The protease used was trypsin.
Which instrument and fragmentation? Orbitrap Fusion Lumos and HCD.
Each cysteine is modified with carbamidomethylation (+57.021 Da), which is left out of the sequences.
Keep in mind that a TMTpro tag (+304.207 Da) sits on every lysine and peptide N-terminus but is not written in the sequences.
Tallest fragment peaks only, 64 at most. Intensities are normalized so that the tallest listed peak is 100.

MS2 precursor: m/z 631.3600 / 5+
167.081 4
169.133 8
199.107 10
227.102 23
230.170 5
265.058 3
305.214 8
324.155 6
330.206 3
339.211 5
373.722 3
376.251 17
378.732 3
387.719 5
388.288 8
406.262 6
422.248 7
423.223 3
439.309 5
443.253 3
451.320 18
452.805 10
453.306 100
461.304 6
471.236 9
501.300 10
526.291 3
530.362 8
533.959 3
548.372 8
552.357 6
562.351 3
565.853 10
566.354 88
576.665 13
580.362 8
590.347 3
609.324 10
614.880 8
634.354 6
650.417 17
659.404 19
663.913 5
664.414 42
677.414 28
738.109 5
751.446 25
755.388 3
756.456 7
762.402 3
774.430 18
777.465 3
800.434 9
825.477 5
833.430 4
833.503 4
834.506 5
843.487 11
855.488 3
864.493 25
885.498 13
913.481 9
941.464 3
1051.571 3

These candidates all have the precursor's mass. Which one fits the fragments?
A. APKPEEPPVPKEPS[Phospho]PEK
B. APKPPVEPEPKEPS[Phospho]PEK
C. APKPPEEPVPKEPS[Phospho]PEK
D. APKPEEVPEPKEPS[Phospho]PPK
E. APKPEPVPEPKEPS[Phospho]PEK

APKPEPVPEPKEPS[Phospho]PEK (E). Matched b and y ions stand at 13 for A, 15 for B, 13 for C, 5 for D and 17 for E.

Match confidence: near certain
Fragment assignments: internal PE-CO at 199.107, internal PE at 227.102, internal PS[Phospho] at 265.058, whole tag at 305.214, internal PEP at 324.155, y3-H2O++ at 330.206, y3++ at 339.211, y4-H3PO4++ at 373.722, b1 at 376.251, y5-H3PO4++ at 422.248, internal PEPV at 423.223, y1 at 451.320, b3++ at 453.306, y5++ at 471.236, internal PK at 530.362, y8+++ at 533.959, y2-H2O at 562.351, b5++ at 566.354, y2 at 580.362, y10+++ at 609.324, b6++ at 614.880, y3-H2O at 659.404, b7++ at 664.414, y3 at 677.414, b12+++ at 738.109, y8-H3PO4++ at 751.446, internal PKPE at 756.456, b9++ at 777.465, y8++ at 800.434, y5-H3PO4 at 843.487, y10-H3PO4++ at 864.493, internal PEPKE at 885.498, y10++ at 913.481, y5 at 941.464